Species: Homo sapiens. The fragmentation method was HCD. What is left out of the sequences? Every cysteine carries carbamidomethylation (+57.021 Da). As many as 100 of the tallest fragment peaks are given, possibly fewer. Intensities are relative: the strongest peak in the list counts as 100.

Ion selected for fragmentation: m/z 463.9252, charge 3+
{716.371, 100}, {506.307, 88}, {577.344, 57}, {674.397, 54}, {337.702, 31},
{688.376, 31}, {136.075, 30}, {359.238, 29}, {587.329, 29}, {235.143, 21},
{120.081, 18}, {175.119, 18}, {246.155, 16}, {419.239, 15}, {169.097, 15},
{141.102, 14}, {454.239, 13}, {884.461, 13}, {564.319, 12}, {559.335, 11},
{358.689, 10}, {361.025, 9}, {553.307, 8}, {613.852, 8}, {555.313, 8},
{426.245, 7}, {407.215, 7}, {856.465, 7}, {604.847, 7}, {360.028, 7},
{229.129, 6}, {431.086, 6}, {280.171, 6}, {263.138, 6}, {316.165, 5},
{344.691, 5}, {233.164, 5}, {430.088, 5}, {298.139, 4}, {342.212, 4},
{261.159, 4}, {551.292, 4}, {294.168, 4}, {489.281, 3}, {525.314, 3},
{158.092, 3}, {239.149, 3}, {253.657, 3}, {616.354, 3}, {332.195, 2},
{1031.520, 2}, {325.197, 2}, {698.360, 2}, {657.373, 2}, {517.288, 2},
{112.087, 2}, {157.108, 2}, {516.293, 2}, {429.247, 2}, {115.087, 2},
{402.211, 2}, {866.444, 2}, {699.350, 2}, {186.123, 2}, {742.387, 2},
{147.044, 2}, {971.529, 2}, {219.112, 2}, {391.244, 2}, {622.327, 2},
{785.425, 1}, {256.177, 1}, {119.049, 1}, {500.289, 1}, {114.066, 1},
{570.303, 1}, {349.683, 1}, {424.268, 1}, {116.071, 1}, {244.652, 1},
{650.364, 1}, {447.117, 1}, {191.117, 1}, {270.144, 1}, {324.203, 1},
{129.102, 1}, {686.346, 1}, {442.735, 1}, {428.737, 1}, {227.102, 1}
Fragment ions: Imm-R-NH3 112.087, Imm-F 120.081, Imm-Y 136.075, internal PA-CO 141.102, y_1-H2O 157.108, y_1-NH3 158.092, internal PA 169.097, y_1 175.119, internal AF-CO 191.117, internal AF 219.112, internal EP 227.102, y_2-NH3 229.129, internal FL-CO 233.164, a_2 235.143, y_2 246.155, y_4++ 253.657, internal VR 256.177, internal FL 261.159, b_2 263.138, b_5++ 294.168, internal PAE 298.139, internal PAF 316.165, internal RPA 325.197, internal AFL 332.195, y_6++ 337.702, y_3-NH3 342.212, b_6-H2O++ 349.683, b_6++ 358.689, y_3 359.238, a_3 391.244, b_3-NH3 402.211, b_7++ 407.215, b_3 419.239, internal VRPA 424.268, y_8-H2O++ 428.737, internal PAFL 429.247, b_8++ 442.735, internal RPAE 454.239, y_4-NH3 489.281, y_4 506.307, b_4 516.293, y_10-H2O++ 555.313, a_5 559.335, y_10++ 564.319, b_5-NH3 570.303, y_5 577.344, b_5 587.329, y_11-H2O++ 604.847, y_11++ 613.852, y_6-NH3 657.373, y_6 674.397, a_6 688.376, b_6-H2O 698.360, b_6-NH3 699.350, b_6 716.371, y_7-H2O 785.425, y_8-H2O 856.465, b_8-H2O 866.444, b_8 884.461, y_9 971.529, b_9 1031.520
Matches:
1. YVRPAEPAFLAR (almost certain)
Modifications: none; Calculated monoisotopic mass: 1388.7565 Da; Precursor error: -1.9 ppm; Bond coverage: 11 of 11; From protein: Uncharacterized protein KIAA1143 (KIAA1143, Q96AT1); Protein positions: 9-20; Organism: Homo sapiens; Measured neutral mass: 1388.754 Da; Residues whose order the peaks leave open: none